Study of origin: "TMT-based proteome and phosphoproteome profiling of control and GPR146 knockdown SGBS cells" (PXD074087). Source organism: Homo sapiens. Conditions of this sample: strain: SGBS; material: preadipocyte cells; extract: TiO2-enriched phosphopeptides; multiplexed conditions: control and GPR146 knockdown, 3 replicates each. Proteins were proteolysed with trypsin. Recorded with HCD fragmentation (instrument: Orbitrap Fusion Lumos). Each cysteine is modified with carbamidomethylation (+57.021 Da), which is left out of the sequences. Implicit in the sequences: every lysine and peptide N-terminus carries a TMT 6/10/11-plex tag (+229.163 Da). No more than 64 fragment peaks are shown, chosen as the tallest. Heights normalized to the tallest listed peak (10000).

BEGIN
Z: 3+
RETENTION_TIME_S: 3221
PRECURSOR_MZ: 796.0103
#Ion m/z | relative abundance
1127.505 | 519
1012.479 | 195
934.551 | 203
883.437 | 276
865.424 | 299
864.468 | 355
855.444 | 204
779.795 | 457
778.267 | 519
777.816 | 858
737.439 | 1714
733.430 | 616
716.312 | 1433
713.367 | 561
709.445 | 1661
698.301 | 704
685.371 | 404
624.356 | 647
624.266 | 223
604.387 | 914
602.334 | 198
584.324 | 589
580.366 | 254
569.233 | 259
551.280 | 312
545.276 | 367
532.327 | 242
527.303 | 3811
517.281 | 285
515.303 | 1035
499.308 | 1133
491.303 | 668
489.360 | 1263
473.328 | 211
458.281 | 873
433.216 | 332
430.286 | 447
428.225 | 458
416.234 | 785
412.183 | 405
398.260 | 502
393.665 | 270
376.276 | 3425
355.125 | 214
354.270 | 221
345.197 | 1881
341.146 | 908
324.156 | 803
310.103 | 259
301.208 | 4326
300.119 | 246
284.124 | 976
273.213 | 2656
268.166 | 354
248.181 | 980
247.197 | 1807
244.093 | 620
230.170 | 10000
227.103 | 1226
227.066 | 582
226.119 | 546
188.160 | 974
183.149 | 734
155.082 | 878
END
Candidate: DIGSES[Phospho]T[Phospho]EDQAMEDIK
Match confidence: favoured
Competing matches: DIGS[Phospho]ES[Phospho]TEDQAMEDIK (outside chance); DIGS[Phospho]EST[Phospho]EDQAMEDIK (outside chance)
Source protein: Alpha-S1-casein (CSN1S1, P02662); Position in protein: 58-73; Species: Bos taurus; Observed mass: 2385.009 Da
Peak assignments, assuming the first: whole tag (230.170); b1 (345.197); y1 (376.276); a2 (430.286); b2 (458.281); y2 (489.360); b3 (515.303); b4-H2O (584.324); b4 (602.334); y3 (604.387); b5-H2O (713.367); y4 (733.430); y5 (864.468)